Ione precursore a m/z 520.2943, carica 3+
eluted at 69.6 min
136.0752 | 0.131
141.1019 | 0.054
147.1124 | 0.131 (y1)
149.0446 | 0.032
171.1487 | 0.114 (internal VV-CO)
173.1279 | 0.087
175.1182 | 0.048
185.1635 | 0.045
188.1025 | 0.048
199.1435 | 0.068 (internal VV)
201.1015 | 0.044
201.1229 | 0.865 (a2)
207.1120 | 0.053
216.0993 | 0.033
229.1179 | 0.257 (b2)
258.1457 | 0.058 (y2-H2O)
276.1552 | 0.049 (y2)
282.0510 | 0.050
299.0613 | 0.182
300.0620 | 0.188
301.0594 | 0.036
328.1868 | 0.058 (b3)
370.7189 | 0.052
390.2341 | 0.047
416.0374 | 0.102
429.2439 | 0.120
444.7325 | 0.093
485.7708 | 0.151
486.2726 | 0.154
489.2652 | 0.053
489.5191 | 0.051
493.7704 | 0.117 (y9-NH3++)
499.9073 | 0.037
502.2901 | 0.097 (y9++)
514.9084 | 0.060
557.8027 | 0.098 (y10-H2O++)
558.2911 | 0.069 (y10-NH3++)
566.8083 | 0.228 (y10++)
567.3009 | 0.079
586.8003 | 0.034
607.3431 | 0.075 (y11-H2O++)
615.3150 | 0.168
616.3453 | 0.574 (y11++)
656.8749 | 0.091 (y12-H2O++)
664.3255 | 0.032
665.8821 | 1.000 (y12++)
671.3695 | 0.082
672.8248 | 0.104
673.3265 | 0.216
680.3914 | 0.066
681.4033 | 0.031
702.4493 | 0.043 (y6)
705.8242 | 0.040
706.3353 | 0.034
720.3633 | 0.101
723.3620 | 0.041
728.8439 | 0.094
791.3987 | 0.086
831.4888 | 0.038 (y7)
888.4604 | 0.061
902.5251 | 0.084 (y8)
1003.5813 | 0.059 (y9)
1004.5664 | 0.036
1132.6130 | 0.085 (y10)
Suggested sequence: DIVVETAEKVKAEK (confident)
PTMs: none; Chemical formula: C68H119N17O24; Taxon: [Clostridium] asparagiforme; Order taken from the database: D1-I2, K9-A12

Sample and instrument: Recorded for this sample: material: cell lysate; treatment: vehicle (DMSO); time: 4 h. Proteolysis: trypsin. Note that the instrument was Orbitrap Fusion.